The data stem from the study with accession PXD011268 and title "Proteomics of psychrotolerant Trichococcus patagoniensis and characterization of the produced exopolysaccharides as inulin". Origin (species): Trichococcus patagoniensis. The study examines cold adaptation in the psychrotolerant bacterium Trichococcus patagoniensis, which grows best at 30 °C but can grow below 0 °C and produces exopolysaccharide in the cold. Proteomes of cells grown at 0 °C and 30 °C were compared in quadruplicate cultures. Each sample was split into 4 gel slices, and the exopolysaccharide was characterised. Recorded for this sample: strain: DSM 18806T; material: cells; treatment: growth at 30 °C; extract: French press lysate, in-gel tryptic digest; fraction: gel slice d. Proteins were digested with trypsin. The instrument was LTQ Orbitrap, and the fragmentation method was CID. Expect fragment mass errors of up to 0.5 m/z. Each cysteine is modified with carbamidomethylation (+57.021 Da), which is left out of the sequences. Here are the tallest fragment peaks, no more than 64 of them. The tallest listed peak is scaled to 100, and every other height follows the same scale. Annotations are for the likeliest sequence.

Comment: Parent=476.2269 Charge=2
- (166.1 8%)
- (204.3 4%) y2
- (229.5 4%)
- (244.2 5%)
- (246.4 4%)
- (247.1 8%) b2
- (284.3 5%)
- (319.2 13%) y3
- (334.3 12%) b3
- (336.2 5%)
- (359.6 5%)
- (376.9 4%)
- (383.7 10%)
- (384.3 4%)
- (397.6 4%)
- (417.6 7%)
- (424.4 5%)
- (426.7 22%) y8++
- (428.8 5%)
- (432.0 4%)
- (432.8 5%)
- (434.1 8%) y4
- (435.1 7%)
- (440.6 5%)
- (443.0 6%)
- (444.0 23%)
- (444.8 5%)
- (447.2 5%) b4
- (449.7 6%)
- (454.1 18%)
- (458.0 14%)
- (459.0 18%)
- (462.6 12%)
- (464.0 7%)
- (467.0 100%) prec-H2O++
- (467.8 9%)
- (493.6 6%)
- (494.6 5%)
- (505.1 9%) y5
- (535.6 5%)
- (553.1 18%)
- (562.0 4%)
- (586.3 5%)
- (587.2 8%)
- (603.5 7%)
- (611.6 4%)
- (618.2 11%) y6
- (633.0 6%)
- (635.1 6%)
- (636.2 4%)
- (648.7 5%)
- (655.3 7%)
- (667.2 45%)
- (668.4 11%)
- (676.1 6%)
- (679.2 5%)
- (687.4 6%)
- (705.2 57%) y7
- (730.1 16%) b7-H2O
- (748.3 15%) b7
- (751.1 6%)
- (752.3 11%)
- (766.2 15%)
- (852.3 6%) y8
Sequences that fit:
1. VM(+15.99)SIADDGK (very strong)
Mods: oxidation on M2 | Elemental formula: C38H66N10O16S | Precursor error: +1.4 ppm | Matched intensity: 41% | Cleavages seen: 7 of 8 | From protein: S1 RNA binding domain protein (C8U37_10341, A0A2T5IPA4) | Position in protein: 60-68 | Protein's organism: Trichococcus patagoniensis | Measured neutral mass: 950.439 Da